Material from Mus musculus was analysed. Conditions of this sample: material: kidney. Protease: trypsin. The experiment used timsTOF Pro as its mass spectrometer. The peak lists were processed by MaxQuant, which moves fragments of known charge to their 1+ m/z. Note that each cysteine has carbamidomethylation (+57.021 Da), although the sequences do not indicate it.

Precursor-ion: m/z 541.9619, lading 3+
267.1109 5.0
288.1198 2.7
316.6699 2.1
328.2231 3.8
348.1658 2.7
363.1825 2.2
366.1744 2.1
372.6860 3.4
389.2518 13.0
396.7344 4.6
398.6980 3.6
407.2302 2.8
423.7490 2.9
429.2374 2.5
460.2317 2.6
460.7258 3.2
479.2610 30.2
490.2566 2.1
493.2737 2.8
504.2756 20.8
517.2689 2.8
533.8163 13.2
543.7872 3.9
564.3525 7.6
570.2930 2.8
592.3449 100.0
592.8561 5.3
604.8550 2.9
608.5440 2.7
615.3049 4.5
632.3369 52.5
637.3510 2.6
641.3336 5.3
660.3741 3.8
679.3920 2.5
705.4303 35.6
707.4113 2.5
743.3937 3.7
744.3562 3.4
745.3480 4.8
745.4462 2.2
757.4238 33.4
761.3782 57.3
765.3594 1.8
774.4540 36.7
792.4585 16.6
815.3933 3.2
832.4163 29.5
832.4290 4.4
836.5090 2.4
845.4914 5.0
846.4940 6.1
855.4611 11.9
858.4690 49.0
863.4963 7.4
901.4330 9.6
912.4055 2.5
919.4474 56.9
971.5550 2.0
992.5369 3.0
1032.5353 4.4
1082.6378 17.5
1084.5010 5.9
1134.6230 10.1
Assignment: HEVLLISAEQDK[+86.0368]R
Est. probability: 0.90
Calculated monoisotopic mass: 1622.8628 Da | Error: +0.7 ppm | Bond coverage: 10 of 12 | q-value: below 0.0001 | Source protein: Vigilin (Hdlbp, Q8VDJ3) | Position in protein: 210-222 | Measured neutral mass: 1622.864 Da | Residues whose order the peaks leave open: H1-E2, K12-R13
Fragment ions: 267.11 b2 | 288.12 internal SAE | 316.67 y4^2 | 348.17 b3-H2O | 366.17 b3 | 372.69 y5-NH3^2 | 389.25 y2 | 396.73 b7^2 | 460.23 y7^2 | 479.26 b4 | 504.28 y3 | 564.35 a5 | 592.34 b5 | 615.30 y4-NH3 | 632.34 y4 | 679.39 y11^2 | 705.43 b6 | 744.36 y5-NH3 | 761.38 y5 | 774.45 b7-H2O | 792.46 b7 | 815.39 y6-NH3 | 832.42 y6 | 845.49 b8-H2O | 863.50 b8 | 901.43 y7-H2O | 919.45 y7 | 992.54 b9 | 1032.54 y8